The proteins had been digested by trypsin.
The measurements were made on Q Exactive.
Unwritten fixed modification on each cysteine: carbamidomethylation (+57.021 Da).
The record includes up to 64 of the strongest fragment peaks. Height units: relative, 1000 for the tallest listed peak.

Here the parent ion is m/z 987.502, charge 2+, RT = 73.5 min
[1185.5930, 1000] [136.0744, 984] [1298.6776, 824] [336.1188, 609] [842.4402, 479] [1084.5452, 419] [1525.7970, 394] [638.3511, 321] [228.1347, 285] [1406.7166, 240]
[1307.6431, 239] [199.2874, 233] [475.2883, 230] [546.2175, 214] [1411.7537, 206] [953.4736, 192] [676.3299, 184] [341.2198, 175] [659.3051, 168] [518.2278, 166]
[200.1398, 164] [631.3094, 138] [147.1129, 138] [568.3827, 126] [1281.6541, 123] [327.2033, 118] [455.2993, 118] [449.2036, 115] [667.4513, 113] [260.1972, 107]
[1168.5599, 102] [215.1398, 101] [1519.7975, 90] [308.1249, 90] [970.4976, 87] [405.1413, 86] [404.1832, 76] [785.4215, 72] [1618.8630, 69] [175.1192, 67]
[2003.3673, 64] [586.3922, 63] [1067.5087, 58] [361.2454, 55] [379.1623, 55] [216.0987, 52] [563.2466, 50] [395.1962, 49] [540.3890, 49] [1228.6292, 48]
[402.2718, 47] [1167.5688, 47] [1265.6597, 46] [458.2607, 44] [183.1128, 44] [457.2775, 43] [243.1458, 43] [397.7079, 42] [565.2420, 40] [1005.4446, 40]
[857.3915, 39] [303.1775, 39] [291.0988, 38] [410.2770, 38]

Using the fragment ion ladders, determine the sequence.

Precursor m/z 987.502, charge 2+, neutral mass 1972.989 Da.

y series, read from the C-terminus, beginning at water plus a proton (19.018):
y1 147.1129: +128.0951 = K
y2 260.1972: +113.0843 = L/I
y3 361.2454: +101.0482 = T
y4 475.2883: +114.0429 = N
y5 638.3511: +163.0628 = Y
y6 785.4215: +147.0704 = F
y7 842.4402: +57.0187 = G
y8 970.4976: +128.0574 = Q
y9 1084.5452: +114.0476 = N
y10 1185.5930: +101.0478 = T
y11 1298.6776: +113.0846 = L/I
y12 1411.7537: +113.0761 = L/I
y13 1525.7970: +114.0433 = N
The last y ion falls 448.20 short of MH+, which corresponds to an unread stretch

b ions read from the N-terminal end; the starting point is a proton (1.007):
b ion 336.1188: +335.1115 = an unread stretch
b ion 449.2036: +113.0848 = L/I
b ion 563.2466: +114.0430 = N
b ion 676.3299: +113.0833 = L/I

The steps fix [335.1115]LNLLTNQGFYNTLK, where a mass stands for residues that they leave open. I and L are not distinguished.

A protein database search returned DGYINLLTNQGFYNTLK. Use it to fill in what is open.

335.1115 = DGY (calculated 335.112)
Peptide mass: 1972.989 Da (calculated).

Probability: 99%
Annotation:
imm. Y: 136.0744
y1: 147.1129
internal IN-CO: 200.1398
internal LT: 215.1398
internal TN: 216.0987
internal IN: 228.1347
y2: 260.1972
a3: 308.1249
b3: 336.1188
internal INL: 341.2198
y3: 361.2454
internal YNT: 379.1623
b4: 449.2036
y4-H2O: 457.2775
y4-NH3: 458.2607
y4: 475.2883
b5-NH3: 546.2175
b5: 563.2466
y5: 638.3511
b6-NH3: 659.3051
b6: 676.3299
y6: 785.4215
y7: 842.4402
y8-NH3: 953.4736
y8: 970.4976
y9-NH3: 1067.5087
y9: 1084.5452
y10-H2O: 1167.5688
y10-NH3: 1168.5599
y10: 1185.5930
y11-NH3: 1281.6541
y11: 1298.6776
y12: 1411.7537
y13: 1525.7970
Apparently also in the isolation window: KNIVIVGFDATDDAIAAIK, charge 2, m/z 987.55; its peaks: b2 243.1458, y4 402.2718, b4 455.2993, b5 568.3827, y6 586.3922, b6 667.4513, y13 1307.6431, y14 1406.7166, y15 1519.7975, y16 1618.8630